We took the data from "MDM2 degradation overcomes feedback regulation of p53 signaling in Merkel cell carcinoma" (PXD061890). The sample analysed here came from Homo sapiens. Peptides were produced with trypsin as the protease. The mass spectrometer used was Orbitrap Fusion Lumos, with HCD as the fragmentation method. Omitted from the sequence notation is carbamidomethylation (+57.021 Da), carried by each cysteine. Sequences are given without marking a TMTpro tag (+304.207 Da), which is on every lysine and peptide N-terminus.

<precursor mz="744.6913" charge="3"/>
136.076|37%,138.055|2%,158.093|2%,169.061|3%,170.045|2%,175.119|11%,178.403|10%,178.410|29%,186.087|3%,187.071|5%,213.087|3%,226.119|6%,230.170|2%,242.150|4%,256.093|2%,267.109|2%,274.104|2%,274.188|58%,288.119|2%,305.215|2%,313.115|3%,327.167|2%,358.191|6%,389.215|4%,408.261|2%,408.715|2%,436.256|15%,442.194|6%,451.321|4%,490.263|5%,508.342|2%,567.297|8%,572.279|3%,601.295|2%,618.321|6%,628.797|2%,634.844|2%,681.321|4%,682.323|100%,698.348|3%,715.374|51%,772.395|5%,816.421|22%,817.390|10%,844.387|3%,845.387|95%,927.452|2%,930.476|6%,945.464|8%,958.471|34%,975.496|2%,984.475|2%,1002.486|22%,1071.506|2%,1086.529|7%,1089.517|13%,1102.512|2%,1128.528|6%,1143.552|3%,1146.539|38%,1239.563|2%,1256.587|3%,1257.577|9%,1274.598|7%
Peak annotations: immonium Y at 136.076 | y1-NH3 at 158.093 | int GE-H2O at 169.061 | y1 at 175.119 | int QG at 186.087 | int GE at 187.071 | int PQ at 226.119 | int LQ at 242.150 | int SGE-H2O at 256.093 | int SGE at 274.104 | y2 at 274.188 | int GET at 288.119 | tag ion at 305.215 | int TPQ at 327.167 | y6++ at 358.191 | y3 at 389.215 | a1 at 408.261 | y7++ at 408.715 | b1 at 436.256 | int PQTD at 442.194 | y4 at 490.263 | b2 at 567.297 | y5-NH3 at 601.295 | y5 at 618.321 | y12-H2O++ at 628.797 | b3 at 682.323 | y6-NH3 at 698.348 | y6 at 715.374 | y7 at 816.421 | a4 at 817.390 | b4 at 845.387 | y8-H2O at 927.452 | a5 at 930.476 | y8 at 945.464 | b5 at 958.471 | y9-H2O at 984.475 | y9 at 1002.486 | y10-H2O at 1071.506 | b6 at 1086.529 | y10 at 1089.517 | y11-H2O at 1128.528 | b7 at 1143.552 | y11 at 1146.539 | y12-H2O at 1256.587 | y12-NH3 at 1257.577 | y12 at 1274.598
Sequences that fit: {"MMDYLQGSGETPQTDVR": "very strong, 99%"}
Molecular formula: C87[13C]7H151N23[15N]2O33S2 | Mass error: -0.1 ppm | Matched intensity: 89% | Species: Homo sapiens | Neutral mass: 2231.052 Da